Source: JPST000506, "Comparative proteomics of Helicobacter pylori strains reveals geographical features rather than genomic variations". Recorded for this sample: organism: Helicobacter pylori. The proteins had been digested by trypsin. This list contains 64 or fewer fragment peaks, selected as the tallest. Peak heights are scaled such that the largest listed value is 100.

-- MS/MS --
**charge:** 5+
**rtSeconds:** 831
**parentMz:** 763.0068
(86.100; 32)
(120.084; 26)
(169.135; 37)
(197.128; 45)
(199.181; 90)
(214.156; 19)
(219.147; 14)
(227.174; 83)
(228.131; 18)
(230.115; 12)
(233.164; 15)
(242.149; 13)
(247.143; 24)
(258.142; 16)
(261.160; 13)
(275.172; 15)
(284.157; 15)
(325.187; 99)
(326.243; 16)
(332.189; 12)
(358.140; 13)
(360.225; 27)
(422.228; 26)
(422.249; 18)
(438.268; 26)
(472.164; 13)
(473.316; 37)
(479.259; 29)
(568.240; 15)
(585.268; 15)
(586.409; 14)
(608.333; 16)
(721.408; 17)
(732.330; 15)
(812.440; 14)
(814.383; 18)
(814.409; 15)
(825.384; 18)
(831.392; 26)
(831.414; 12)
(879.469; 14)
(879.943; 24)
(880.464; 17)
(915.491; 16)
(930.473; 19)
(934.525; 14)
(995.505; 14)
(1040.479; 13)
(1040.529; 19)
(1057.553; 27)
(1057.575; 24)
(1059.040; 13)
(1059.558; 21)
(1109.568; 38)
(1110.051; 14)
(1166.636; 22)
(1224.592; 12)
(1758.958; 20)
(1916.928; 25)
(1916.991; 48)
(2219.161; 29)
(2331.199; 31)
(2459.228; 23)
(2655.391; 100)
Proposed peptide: LIVFLNENNVPVQLTSISAPEH(+57.02)KFEGLTQIFQK [0.20] / LIVFLNENNVPVQLTSISAPEHK(+57.02)FEGLTQIFQK [0.05] / LIVFLNENNVPVQLTSISAPEHKFE(+57.02)GLTQIFQK [0.05] / LIVFLNENNVPVQLTSISAPE(+57.02)HKFEGLTQIFQK [0.05] / other [0.65]
Measured neutral mass: 3809.998 Da
Annotation for the leading candidate:
| m/z | ion |
|---|---|
| 199.18 | a(2) |
| 227.17 | b(2) |
| 258.14 | y(2)-NH3 |
| 275.17 | y(2) |
| 326.24 | b(3) |
| 332.19 | y(5)²⁺ |
| 360.23 | int(IVF) |
| 422.23 | y(3) |
| 438.27 | int(PVQL) |
| 473.32 | b(4) |
| 812.44 | b(7)-NH3 |
| 825.38 | int(PEH(+57.02)KFE) |
| 831.41 | y(13)²⁺ |
| 879.94 | y(14)²⁺ |
| 915.49 | y(15)²⁺ |
| 934.53 | y(8) |
| 1040.53 | b(9)-NH3 |
| 1057.58 | b(9) |
| 1059.04 | y(18)²⁺ |
| 1109.57 | y(19)²⁺ |
| 1916.99 | y(16) |
| 2331.20 | y(20) |
| 2459.23 | y(21) |
| 2655.39 | y(23) |